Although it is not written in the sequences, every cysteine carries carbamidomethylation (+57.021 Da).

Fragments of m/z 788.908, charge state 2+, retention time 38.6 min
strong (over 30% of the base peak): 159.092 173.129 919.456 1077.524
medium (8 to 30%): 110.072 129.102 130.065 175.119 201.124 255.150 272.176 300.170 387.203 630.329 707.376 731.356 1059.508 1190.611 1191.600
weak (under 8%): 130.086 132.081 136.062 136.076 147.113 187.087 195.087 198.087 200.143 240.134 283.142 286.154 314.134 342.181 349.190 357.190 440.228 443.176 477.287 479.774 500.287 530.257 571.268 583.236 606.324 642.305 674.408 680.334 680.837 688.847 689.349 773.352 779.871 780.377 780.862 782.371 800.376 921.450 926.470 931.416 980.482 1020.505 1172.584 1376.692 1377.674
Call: TVWLGTPDTEKAMK, probability 0.99
Mods: none
Calculated mass: 1575.7967 Da
Matched intensity: 67%
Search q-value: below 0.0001
Order not shown by the fragments: T1-V2, P7-D8, A12-M13
Marked peaks: 129.102 (y1-H2O), 130.086 (y1-NH3), 147.113 (y1), 159.092 (Imm-W), 173.129 (a2), 201.124 (b2), 272.176 (int(WL-CO)), 286.154 (int(VW)), 300.170 (int(WL)), 314.134 (int(TPD)), 349.190 (y3), 357.190 (int(WLG)), 387.203 (b3), 443.176 (int(PDTE)), 477.287 (y4), 500.287 (b4), 530.257 (y10-H2O 2+), 606.324 (y5), 680.334 (y12-NH3 2+), 680.837 (y12-NH3 2+ 13C), 688.847 (y12 2+), 689.349 (y12 2+ 13C), 707.376 (y6), 919.456 (y8), 1020.505 (y9), 1059.508 (y10-H2O), 1077.524 (y10), 1190.611 (y11), 1376.692 (y12)

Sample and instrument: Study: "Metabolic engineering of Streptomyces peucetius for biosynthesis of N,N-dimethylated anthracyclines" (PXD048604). The sample under study is from Streptomyces peucetius subsp. caesius. The digest was prepared with trypsin. Peptides were fragmented with HCD and the spectra were recorded on Q Exactive HF.